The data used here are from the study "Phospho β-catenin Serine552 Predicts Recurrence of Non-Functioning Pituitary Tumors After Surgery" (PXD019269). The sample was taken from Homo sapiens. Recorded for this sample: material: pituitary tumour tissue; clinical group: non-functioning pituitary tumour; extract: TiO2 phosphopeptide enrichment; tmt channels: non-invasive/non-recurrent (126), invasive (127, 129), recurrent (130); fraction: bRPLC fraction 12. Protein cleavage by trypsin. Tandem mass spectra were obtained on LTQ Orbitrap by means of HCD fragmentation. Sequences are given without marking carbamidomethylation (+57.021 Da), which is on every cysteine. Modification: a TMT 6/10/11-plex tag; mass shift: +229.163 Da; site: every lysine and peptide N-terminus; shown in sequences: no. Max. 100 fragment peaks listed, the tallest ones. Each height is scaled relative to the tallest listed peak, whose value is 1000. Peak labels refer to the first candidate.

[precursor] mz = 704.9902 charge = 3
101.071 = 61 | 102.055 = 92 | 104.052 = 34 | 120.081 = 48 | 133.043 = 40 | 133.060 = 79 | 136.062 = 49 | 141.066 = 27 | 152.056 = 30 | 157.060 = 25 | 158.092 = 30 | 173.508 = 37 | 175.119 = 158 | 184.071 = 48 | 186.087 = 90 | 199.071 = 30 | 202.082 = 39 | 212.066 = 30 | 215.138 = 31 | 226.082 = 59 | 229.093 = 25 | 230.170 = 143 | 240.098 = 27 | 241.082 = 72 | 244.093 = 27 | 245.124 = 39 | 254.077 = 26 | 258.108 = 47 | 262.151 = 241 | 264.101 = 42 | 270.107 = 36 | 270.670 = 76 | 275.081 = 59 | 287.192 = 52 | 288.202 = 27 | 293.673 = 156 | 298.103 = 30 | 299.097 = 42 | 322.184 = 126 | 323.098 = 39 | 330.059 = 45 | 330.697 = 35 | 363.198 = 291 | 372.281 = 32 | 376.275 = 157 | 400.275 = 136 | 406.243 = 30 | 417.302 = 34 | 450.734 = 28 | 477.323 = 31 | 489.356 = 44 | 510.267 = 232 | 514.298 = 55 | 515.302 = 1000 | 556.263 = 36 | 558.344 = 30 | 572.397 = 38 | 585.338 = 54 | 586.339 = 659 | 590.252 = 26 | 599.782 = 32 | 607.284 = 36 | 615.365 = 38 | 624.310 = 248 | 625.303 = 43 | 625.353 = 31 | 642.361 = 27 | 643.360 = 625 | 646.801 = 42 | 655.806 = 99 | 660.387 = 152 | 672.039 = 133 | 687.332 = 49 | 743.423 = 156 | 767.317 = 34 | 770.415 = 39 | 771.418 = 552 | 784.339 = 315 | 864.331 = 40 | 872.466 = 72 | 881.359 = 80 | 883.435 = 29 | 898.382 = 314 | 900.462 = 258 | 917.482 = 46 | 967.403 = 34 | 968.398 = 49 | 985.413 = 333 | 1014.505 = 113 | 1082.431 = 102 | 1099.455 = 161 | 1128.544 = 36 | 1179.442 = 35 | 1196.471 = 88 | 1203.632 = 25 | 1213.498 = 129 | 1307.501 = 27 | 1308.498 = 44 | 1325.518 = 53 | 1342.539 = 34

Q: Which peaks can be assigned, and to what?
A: 101.07 immonium Q, 102.06 immonium E, 120.08 immonium F, 133.04 immonium C(cam), 158.09 y1-NH3, 175.12 y1, 184.07 internal NS-H2O, 186.09 internal GQ, 202.08 internal NS, 226.08 internal EN-H2O, 229.09 internal NN, 230.17 whole tag, 240.10 internal QE-H2O, 244.09 internal EN, 245.12 y2-NH3, 258.11 internal QE, 262.15 y2, 275.08 internal NC, 287.19 b1, 363.20 y3, 372.28 a2, 400.28 b2, 510.27 y4, 515.30 b3, 558.34 a4, 586.34 b4, 607.28 y5-NH3, 615.37 a5, 624.31 y5, 625.35 b5-H2O, 643.36 b5, 743.42 a6, 767.32 y6-NH3, 771.42 b6, 784.34 y6, 872.47 a7, 881.36 y7-NH3, 883.44 b7-NH3, 898.38 y7, 900.46 b7, 967.40 y8-H2O, 985.41 y8, 1014.51 b8, 1082.43 y9-NH3, 1099.46 y9, 1128.54 b9, 1196.47 y10-NH3, 1213.50 y10, 1325.52 y11-NH3, 1342.54 y11

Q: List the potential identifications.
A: GLDAGQENNSNCNFTSR
Reliability: 0.99